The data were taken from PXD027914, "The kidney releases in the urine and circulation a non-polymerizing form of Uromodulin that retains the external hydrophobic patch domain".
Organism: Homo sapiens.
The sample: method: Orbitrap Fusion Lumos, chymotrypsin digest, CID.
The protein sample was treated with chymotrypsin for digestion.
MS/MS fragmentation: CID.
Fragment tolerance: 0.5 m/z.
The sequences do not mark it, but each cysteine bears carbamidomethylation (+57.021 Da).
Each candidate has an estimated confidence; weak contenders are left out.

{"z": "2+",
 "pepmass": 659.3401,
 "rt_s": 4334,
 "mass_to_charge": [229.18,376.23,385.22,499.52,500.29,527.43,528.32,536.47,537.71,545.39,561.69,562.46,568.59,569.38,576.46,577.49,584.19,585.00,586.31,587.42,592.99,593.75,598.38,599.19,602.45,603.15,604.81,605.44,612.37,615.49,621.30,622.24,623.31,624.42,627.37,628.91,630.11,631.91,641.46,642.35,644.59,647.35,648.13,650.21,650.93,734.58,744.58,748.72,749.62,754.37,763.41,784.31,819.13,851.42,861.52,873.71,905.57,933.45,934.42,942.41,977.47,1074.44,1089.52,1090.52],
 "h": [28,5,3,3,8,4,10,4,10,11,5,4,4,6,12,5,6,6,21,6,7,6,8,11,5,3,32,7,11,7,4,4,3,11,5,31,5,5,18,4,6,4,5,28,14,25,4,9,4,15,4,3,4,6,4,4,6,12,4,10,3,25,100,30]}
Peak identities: 376.23 y3 +M[+15.9949]PL, 576.46 y5 +SL, 933.45 y8 +NKD, 1089.52 y10 +GV, 385.22 b4, 627.37 b6 +NK, 942.41 b9 +DSL, 229.18 y2 or b2, 545.39 y10++ or b10++, 650.21 precursor-H2O++, 577.49 y5 isotope, 934.42 y8 isotope, 1090.52 y10 isotope
Putative peptide: DIGVNKDSLM[+15.9949]PL
Reliability: 98%
Close rivals: none close
PTMs: oxidation on M10 | Error: +0.8 ppm | Matched intensity: 37% | Bonds covered: 5 of 11 | Protein's organism: Homo sapiens | Neutral mass: 1316.666 Da | Residues whose order the peaks leave open: D1-I2, G3-V4, N5-K6, S8-L9, M10-L12